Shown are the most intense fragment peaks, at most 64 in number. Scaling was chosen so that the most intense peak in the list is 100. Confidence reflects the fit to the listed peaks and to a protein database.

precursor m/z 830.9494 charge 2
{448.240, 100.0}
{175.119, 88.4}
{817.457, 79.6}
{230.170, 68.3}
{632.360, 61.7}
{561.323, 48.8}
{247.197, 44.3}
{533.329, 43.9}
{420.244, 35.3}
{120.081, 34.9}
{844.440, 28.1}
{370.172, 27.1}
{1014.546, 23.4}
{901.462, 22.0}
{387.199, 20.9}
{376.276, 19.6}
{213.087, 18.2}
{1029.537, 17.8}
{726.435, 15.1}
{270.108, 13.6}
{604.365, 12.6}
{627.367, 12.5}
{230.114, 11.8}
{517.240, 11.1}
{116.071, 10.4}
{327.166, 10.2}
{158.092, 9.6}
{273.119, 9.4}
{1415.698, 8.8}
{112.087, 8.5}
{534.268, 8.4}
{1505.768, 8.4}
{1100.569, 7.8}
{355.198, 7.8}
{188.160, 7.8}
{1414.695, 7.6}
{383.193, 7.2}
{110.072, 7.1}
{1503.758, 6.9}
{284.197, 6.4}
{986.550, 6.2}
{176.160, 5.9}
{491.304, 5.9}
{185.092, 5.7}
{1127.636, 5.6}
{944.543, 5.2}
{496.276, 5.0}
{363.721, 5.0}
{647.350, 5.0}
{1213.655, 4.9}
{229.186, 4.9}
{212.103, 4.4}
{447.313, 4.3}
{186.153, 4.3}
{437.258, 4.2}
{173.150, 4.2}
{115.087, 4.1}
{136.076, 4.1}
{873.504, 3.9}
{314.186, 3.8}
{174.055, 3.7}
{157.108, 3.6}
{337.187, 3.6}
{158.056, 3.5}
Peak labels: 175.119 y1 +R; 387.199 y3 +PD; 534.268 y4 +F; 647.350 y5 +I; 817.457 y7 +GL; 1029.537 y9 +PD; 1100.569 y10 +A; 1213.655 y11 +L; 448.240 b1 +[+229.1629]-W[+31.9898]; 561.323 b2 +L; 632.360 b3 +A; 844.440 b5 +PD; 901.462 b6 +G; 1014.546 b7 +L; 1127.636 b8 +I; 157.108 y1-18; 158.092 y1-17; 273.119 y2-17; 370.172 y3-17; 517.240 y4-17; 420.244 a1; 533.329 a2; 604.365 a3; 986.550 a7; 185.092 int(PD-28); 213.087 int(PD); 270.108 int(PDG); 284.197 int(GLI); 383.193 int(PDGL); 496.276 int(PDGLI); 112.087 immonium R-17; 120.081 immonium F; 230.170 cleaved tag
Ranked matches:
#1 [+229.1629]-W[+31.9898]LAPDGLIFPDR 0.90
Modified residues: a TMT 6/10/11-plex tag on the N-terminus and dioxidation on W1
Elemental formula: C75[13C]4H118N17[15N]O21
Theoretical neutral mass: 1659.8823 Da
Bond coverage: 9 of 11
Taxon: Mus musculus
Precursor neutral mass: 1659.884 Da

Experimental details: The sample material stems from Mus musculus. Proteins were cut into peptides with trypsin. These are HCD spectra acquired on Q Exactive.